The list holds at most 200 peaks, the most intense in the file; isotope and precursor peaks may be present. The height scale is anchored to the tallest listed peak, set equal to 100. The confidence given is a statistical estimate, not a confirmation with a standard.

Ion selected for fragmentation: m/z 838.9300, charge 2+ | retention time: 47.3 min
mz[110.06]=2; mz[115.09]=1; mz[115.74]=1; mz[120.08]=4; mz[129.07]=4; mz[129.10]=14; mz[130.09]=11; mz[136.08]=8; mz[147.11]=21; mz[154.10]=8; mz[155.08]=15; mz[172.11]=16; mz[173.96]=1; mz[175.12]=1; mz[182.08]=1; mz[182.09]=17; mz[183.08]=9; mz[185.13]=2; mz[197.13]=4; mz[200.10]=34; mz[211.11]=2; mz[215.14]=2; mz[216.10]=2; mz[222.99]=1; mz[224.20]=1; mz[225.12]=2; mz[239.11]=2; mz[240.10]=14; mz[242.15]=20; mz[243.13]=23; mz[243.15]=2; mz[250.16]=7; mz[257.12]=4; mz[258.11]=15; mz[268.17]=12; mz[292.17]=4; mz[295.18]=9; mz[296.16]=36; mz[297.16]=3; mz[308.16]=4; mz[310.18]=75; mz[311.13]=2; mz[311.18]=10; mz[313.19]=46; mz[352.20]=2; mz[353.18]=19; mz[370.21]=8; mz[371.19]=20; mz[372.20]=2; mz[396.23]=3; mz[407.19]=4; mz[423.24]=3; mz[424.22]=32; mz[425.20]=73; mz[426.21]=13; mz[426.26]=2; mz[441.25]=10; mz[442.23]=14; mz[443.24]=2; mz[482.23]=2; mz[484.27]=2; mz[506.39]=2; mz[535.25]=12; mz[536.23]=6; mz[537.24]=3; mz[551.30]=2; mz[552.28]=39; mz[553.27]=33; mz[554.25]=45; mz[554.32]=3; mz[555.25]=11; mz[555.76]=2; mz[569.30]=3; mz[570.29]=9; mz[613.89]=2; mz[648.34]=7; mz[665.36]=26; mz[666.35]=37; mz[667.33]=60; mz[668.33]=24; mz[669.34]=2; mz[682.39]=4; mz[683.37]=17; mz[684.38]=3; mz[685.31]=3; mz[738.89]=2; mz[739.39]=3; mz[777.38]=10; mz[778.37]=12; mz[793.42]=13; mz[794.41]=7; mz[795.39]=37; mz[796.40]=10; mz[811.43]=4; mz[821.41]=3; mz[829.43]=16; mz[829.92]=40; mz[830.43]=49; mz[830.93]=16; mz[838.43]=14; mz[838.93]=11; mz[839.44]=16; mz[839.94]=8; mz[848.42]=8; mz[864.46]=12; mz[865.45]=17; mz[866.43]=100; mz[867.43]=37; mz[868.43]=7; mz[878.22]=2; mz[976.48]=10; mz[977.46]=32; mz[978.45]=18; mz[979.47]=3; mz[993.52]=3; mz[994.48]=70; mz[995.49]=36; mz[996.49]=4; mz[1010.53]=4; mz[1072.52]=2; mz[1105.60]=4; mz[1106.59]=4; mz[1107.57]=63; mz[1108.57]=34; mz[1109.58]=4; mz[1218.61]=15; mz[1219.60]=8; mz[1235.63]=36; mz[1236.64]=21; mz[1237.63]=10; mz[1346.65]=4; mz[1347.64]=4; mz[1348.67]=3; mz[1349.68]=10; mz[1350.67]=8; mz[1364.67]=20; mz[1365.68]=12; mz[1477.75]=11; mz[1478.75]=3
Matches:
#1 QALQ(+0.98)QLQAQLEDYK [0.95]
Mass error: +2.2 ppm
Backbone bonds with an ion: 12 of 13
From protein: Cingulin (CGN, Q9P2M7)
Residues: 867-880
Order taken from the database: Q1-A2
Assigned peaks:
| m/z | ion |
|---|---|
| 129.10 | y_1-H2O |
| 130.09 | y_1-NH3 |
| 136.08 | immonium Y |
| 147.11 | y_1 |
| 172.11 | a_2 |
| 182.09 | b_2-H2O |
| 183.08 | b_2-NH3 |
| 185.13 | int AL |
| 200.10 | b_2 |
| 215.14 | int LQ(+0.98)-CO |
| 242.15 | int QL |
| 243.13 | int LQ(+0.98) |
| 243.15 | int QL isotope |
| 258.11 | int Q(+0.98)Q |
| 292.17 | y_2-H2O |
| 295.18 | b_3-H2O |
| 296.16 | b_3-NH3 |
| 297.16 | b_3-NH3 isotope |
| 310.18 | y_2 |
| 311.18 | y_2 isotope |
| 313.19 | b_3 |
| 370.21 | int QLQ |
| 371.19 | int LQ(+0.98)Q |
| 372.20 | int LQ(+0.98)Q isotope |
| 407.19 | y_3-H2O |
| 424.22 | b_4-H2O |
| 425.20 | y_3 |
| 426.21 | y_3 isotope |
| 441.25 | int QLQA |
| 442.23 | b_4 |
| 484.27 | int LQ(+0.98)QL |
| 536.23 | y_4-H2O |
| 537.24 | y_4-H2O isotope |
| 552.28 | b_5-H2O |
| 553.27 | b_5-NH3 |
| 554.25 | y_4 |
| 555.25 | y_4 isotope |
| 570.29 | b_5 |
| 665.36 | b_6-H2O |
| 666.35 | b_6-NH3 |
| 667.33 | y_5 |
| 668.33 | y_5 isotope |
| 669.34 | y_5 2nd isotope |
| 683.37 | b_6 |
| 684.38 | b_6 isotope |
| 739.39 | y_12^2 |
| 777.38 | y_6-H2O |
| 778.37 | y_6-NH3 |
| 793.42 | b_7-H2O |
| 794.41 | b_7-NH3 |
| 795.39 | y_6 |
| 811.43 | b_7 |
| 829.92 | precursor-H2O^2 |
| 830.43 | precursor-H2O^2 isotope |
| 830.93 | precursor-H2O^2 2nd isotope |
| 838.93 | precursor^2 |
| 839.44 | precursor^2 isotope |
| 839.94 | precursor^2 2nd isotope |
| 848.42 | y_7-H2O |
| 864.46 | b_8-H2O |
| 865.45 | b_8-NH3 |
| 866.43 | y_7 |
| 867.43 | y_7 isotope |
| 868.43 | y_7 2nd isotope |
| 976.48 | y_8-H2O |
| 977.46 | y_8-NH3 |
| 994.48 | y_8 |
| 995.49 | y_8 isotope |
| 996.49 | y_8 2nd isotope |
| 1010.53 | b_9 |
| 1105.60 | b_10-H2O |
| 1107.57 | y_9 |
| 1108.57 | y_9 isotope |
| 1109.58 | y_9 2nd isotope |
| 1218.61 | y_10-NH3 |
| 1235.63 | y_10 |
| 1236.64 | y_10 isotope |
| 1237.63 | y_10 2nd isotope |
| 1346.65 | y_11-H2O |
| 1347.64 | y_11-NH3 |
| 1349.68 | b_12-H2O |
| 1364.67 | y_11 |
| 1365.68 | y_11 isotope |
| 1477.75 | y_12 |
| 1478.75 | y_12 isotope |

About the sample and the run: The material is from Homo sapiens. The digestion used trypsin. For these spectra the fragmentation method was HCD.